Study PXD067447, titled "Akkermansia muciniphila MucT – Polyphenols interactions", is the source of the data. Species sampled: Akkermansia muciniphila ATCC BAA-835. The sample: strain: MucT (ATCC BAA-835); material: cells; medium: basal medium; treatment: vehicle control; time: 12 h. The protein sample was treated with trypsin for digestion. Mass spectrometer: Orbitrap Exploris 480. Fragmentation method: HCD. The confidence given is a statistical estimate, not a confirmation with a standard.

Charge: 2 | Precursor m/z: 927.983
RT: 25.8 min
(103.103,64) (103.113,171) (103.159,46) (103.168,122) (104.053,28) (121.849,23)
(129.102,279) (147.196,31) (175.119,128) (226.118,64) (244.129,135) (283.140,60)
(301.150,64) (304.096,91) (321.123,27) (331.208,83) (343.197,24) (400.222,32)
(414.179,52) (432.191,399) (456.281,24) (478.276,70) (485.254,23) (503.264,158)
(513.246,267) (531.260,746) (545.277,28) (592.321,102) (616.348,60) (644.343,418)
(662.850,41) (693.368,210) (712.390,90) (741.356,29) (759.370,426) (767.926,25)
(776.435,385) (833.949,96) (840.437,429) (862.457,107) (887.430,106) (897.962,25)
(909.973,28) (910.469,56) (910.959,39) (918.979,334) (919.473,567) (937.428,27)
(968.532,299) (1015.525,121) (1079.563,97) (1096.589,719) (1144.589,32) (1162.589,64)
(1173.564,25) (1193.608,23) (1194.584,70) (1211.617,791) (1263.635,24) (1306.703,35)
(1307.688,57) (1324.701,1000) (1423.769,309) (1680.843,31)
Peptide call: MGDKVIDQKFTNFGVR, 99%
Modified residues: none
Molecular formula: C82H131N23O24S
Share of listed intensity explained: 88%
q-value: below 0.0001
Protein's organism: Akkermansia muciniphila
Observed mass: 1853.951 Da
Interpreted peaks: 104.05 [imm(M)], 175.12 [y1], 244.13 [internal DK], 301.15 [internal GDK], 304.10 [b3], 331.21 [y3], 343.20 [internal DKV], 400.22 [internal GDKV], 414.18 [b4-H2O], 432.19 [b4], 456.28 [internal DKVI], 478.28 [y4], 503.26 [a5], 513.25 [b5-H2O], 531.26 [b5], 592.32 [y5], 616.35 [a6], 644.34 [b6], 662.85 [y11(2+)], 693.37 [y6], 712.39 [y12(2+)], 741.36 [b7-H2O], 759.37 [b7], 767.93 [y13-NH3(2+)], 776.44 [y13(2+)], 833.95 [y14(2+)], 840.44 [y7], 862.46 [y15(2+)], 887.43 [b8], 918.98 [p-H2O(2+)], 919.47 [p-NH3(2+)], 968.53 [y8], 1015.53 [b9], 1079.56 [y9-NH3], 1096.59 [y9], 1144.59 [b10-H2O], 1162.59 [b10], 1193.61 [y10-H2O], 1194.58 [y10-NH3], 1211.62 [y10], 1263.64 [b11], 1324.70 [y11], 1423.77 [y12], 1680.84 [b15]